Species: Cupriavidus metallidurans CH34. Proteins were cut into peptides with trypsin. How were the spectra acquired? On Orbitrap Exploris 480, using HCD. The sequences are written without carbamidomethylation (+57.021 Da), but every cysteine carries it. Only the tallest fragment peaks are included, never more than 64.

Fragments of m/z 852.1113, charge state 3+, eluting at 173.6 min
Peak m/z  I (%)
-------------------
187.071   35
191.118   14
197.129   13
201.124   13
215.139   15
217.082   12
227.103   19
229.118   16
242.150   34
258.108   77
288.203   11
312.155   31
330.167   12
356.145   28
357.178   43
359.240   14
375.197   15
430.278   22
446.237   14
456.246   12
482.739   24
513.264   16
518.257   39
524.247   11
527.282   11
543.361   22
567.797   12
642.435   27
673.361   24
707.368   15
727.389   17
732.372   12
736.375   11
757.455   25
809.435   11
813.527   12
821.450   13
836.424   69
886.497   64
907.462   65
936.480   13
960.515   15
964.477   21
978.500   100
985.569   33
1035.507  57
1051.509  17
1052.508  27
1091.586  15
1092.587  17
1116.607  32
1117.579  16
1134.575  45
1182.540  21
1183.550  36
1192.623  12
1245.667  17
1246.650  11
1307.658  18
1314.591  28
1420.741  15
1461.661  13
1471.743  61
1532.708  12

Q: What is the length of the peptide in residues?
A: Number of residues: 23.

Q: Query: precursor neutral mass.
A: 2553.312 Da, which is the difference m/z − 1.00728 multiplied by 3.

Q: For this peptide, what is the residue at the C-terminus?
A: Arginine, R.

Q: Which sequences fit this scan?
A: ELVHDIEQAVLDTLAAYNLAAER [0.98]

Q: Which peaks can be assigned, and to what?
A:
mz,ion
215.139,a(2)
312.155,internal LDT-H2O
330.167,internal LDT
375.197,y(3)
446.237,y(4)
482.739,b(8)++
518.257,b(9)++
567.797,b(10)++
673.361,y(6)
707.368,b(6)
732.372,b(13)++
836.424,b(7)
907.462,y(8)
936.480,a(8)
964.477,b(8)
978.500,y(9)
1035.507,b(9)
1091.586,y(10)
1092.587,y(10) M+1
1117.579,b(21)-NH3++
1134.575,b(10)
1192.623,y(11)
1307.658,y(12)
1420.741,y(13)

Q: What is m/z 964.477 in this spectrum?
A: The peak at m/z 964.477 is the ion b(8), which here means the first 8 residues (ELVHDIEQ), charge 1+.